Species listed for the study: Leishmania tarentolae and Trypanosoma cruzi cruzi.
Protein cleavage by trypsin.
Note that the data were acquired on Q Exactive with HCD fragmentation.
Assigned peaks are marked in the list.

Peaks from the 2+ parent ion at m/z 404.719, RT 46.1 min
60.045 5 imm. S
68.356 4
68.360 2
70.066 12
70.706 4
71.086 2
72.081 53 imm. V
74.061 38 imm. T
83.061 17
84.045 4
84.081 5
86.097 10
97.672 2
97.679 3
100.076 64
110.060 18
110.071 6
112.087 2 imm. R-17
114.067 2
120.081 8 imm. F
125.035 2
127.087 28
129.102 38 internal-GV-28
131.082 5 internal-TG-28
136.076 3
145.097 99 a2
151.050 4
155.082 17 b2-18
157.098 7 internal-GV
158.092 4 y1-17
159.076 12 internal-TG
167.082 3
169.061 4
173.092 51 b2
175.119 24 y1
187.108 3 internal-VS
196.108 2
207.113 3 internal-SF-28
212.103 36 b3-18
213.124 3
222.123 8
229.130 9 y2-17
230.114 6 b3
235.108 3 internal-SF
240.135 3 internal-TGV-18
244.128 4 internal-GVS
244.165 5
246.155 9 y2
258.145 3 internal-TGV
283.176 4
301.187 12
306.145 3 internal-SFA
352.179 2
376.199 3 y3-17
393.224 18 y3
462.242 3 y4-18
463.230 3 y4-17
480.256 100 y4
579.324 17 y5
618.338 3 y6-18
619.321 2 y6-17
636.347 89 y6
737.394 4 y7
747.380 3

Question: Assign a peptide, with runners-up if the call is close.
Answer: ATGVSFAR
Estimated confidence: 99%
Other candidates: none close

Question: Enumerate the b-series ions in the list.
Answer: b2 and b3.

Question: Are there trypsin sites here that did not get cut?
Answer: None were missed.

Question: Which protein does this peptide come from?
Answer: Uncharacterized protein (LtaPh_2808600, A0A640KKI8, Leishmania tarentolae), residues 229 to 236.

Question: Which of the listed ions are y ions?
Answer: y1, y2, y3, y4, y5, y6 and y7.